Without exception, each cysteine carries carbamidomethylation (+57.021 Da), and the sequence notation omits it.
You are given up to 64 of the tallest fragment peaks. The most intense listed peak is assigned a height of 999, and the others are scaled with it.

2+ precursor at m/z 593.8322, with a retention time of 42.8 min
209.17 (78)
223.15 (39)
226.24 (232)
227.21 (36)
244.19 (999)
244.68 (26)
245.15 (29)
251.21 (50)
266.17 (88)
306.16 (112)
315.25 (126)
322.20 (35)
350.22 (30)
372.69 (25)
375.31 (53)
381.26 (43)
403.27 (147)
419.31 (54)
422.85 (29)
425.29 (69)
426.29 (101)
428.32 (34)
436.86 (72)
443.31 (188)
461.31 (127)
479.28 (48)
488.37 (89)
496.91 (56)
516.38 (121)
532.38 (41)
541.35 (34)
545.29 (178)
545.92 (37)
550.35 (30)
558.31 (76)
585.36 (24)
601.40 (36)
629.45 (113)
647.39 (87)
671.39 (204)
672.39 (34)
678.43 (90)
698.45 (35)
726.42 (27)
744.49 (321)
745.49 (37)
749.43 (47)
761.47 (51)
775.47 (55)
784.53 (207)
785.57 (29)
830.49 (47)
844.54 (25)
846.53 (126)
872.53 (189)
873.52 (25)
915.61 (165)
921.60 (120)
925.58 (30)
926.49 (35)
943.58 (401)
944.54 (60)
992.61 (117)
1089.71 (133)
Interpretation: PPAHILDQAPK, 99%
Monoisotopic mass: 1185.6506 Da
Precursor error: -0.6 ppm
Explained intensity: 77%
Cleavages seen: 9 of 10
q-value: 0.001
Source protein: Dual specificity tyrosine-phosphorylation-regulated kinase 1A (DYRK1A, Q13627)
Residues: 380-390
Protein's organism: Homo sapiens
Order not fixed by the main ion series: P10-K11
Fragment ions:
209.17 (78) [none]
223.15 (39) [none]
226.24 (232) [y2-18]
227.21 (36) [none]
244.19 (999) [y2]
244.68 (26) [none]
245.15 (29) [none]
251.21 (50) [none]
266.17 (88) [b3]
306.16 (112) [none]
315.25 (126) [y3]
322.20 (35) [none]
350.22 (30) [none]
372.69 (25) [none]
375.31 (53) [a4]
381.26 (43) [none]
403.27 (147) [b4]
419.31 (54) [none]
422.85 (29) [none]
425.29 (69) [y4-18]
426.29 (101) [y4-17]
428.32 (34) [none]
436.86 (72) [none]
443.31 (188) [y4]
461.31 (127) [y8^2+]
479.28 (48) [none]
488.37 (89) [none]
496.91 (56) [y9^2+]
516.38 (121) [b5]
532.38 (41) [none]
541.35 (34) [y5-17]
545.29 (178) [y10^2+]
545.92 (37) [none]
550.35 (30) [none]
558.31 (76) [y5]
585.36 (24) [none]
601.40 (36) [a6]
629.45 (113) [b6]
647.39 (87) [none]
671.39 (204) [y6]
672.39 (34) [y6 isotope]
678.43 (90) [none]
698.45 (35) [none]
726.42 (27) [b7-18]
744.49 (321) [b7]
745.49 (37) [b7 isotope]
749.43 (47) [none]
761.47 (51) [none]
775.47 (55) [none]
784.53 (207) [y7]
785.57 (29) [y7 isotope]
830.49 (47) [none]
844.54 (25) [a8]
846.53 (126) [none]
872.53 (189) [b8]
873.52 (25) [b8 isotope]
915.61 (165) [a9]
921.60 (120) [y8]
925.58 (30) [b9-18]
926.49 (35) [b9-17]
943.58 (401) [b9]
944.54 (60) [b9 isotope]
992.61 (117) [y9]
1089.71 (133) [y10]

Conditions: Biological source: Homo sapiens. Conditions of this sample: method: Orbitrap Fusion Lumos, label-free. Protein digestion was performed with trypsin. Note that fragmentation was by HCD. Fragments were measured at unit resolution, so match them within 0.5 m/z.